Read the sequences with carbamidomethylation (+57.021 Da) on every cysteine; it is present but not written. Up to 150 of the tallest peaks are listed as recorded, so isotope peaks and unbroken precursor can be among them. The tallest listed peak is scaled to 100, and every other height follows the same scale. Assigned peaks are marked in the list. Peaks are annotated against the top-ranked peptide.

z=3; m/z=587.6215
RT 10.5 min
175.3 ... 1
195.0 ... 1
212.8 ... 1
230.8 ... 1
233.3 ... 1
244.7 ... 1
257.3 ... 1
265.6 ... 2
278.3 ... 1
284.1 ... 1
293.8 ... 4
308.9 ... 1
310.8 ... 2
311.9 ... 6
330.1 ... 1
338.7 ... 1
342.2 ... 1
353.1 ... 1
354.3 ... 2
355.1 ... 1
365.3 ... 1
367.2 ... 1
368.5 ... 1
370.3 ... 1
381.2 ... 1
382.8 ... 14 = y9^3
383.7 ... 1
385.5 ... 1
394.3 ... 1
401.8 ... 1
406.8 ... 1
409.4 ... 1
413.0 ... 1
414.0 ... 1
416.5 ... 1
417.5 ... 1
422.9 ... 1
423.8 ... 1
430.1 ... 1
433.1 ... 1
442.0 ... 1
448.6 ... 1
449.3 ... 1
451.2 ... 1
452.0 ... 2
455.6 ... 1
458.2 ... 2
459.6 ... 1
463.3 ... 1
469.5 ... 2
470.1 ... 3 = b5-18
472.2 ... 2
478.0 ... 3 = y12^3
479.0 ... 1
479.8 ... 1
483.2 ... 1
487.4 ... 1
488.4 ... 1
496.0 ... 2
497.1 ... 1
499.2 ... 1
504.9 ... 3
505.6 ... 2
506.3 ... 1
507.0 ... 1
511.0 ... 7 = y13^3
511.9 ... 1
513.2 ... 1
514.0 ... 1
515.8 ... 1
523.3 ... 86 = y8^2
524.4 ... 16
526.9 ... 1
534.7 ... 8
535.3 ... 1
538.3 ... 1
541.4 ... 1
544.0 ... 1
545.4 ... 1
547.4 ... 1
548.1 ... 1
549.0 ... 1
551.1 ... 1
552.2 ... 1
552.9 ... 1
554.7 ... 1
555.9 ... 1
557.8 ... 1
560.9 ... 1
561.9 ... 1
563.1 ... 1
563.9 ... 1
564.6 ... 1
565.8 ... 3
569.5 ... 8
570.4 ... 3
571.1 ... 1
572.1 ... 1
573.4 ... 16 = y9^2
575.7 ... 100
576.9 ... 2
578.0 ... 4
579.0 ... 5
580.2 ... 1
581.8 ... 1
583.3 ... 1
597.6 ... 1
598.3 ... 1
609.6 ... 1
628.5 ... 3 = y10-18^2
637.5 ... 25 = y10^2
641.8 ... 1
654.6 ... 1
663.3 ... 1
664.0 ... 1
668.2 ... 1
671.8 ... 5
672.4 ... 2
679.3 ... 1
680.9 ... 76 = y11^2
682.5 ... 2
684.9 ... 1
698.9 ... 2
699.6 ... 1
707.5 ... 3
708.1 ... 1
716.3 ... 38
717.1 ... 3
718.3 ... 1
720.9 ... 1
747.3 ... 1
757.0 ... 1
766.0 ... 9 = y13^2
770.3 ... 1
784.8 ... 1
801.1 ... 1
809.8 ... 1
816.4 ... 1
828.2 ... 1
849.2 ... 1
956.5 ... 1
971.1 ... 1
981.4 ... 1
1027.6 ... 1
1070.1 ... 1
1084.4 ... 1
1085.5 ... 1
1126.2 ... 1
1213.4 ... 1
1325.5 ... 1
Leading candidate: ETVASQTEQQEQARR - 99%
PTMs: none
Elemental formula: C69H117N25O29
Precursor mass error: -1.3 ppm
Matched intensity: 47%
Source protein: Protein translocase subunit SecA (secA, A0A2T5IMH3)
Stretches of unproven order: E1-T2, E8-R15

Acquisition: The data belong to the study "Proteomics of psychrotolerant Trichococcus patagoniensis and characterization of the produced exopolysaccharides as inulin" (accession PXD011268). Species: Trichococcus patagoniensis. The proteins underwent trypsin digestion. Spectra were recorded on LTQ Orbitrap using CID fragmentation. Expect fragment mass errors of up to 0.5 m/z.